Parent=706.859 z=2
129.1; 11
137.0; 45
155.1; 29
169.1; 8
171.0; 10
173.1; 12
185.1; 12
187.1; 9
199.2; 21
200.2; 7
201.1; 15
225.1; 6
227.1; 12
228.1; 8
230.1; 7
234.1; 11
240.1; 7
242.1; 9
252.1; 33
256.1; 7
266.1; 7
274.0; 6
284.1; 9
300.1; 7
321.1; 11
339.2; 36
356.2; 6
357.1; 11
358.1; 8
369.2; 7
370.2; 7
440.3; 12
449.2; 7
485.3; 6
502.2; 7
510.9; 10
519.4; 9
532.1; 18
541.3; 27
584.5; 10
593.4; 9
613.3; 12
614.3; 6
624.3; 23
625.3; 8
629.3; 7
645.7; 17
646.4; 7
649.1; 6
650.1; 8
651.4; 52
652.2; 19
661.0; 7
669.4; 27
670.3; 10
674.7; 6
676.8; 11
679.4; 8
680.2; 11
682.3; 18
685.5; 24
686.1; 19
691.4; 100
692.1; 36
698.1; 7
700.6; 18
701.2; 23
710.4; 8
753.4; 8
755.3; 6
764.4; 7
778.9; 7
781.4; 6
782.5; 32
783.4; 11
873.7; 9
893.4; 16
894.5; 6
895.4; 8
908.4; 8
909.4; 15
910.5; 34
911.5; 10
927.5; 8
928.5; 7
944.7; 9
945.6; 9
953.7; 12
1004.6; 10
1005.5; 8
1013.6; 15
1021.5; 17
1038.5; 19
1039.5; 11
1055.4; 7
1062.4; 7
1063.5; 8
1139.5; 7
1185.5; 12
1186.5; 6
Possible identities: {"EGSTQQLQTTSPK(+8)": "very strong"}
Elemental formula: C51[13C]6H97N15[15N]2O24 | Explained intensity: 33% | Bonds covered: 11 of 12 | From protein: RNA-binding protein 26 (RBM26, Q5T8P6) | Location: 606-618 | Measured neutral mass: 1411.703 Da
Interpreted peaks: 137.0 is y1-H2O; 155.1 is y1; 169.1 is b2-H2O; 187.1 is b2; 234.1 is y2-H2O; 252.1 is y2; 256.1 is b3-H2O; 274.0 is b3; 339.2 is y3; 357.1 is b4-H2O; 440.3 is y4; 485.3 is b5-H2O; 541.3 is y5; 613.3 is b6-H2O; 669.4 is y6; 670.3 is y6 13C; 764.4 is y7-H2O; 782.5 is y7; 783.4 is y7 13C; 893.4 is y8-NH3; 894.5 is y8-NH3 13C; 910.5 is y8; 911.5 is y8 13C; 1021.5 is y9-NH3; 1038.5 is y9; 1039.5 is y9 13C

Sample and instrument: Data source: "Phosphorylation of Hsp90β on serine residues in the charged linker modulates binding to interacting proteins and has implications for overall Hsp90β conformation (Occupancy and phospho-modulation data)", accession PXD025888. The origin of the sample is Homo sapiens. MS/MS acquired on Orbitrap Fusion. Fragment m/z values are accurate only to about 0.5.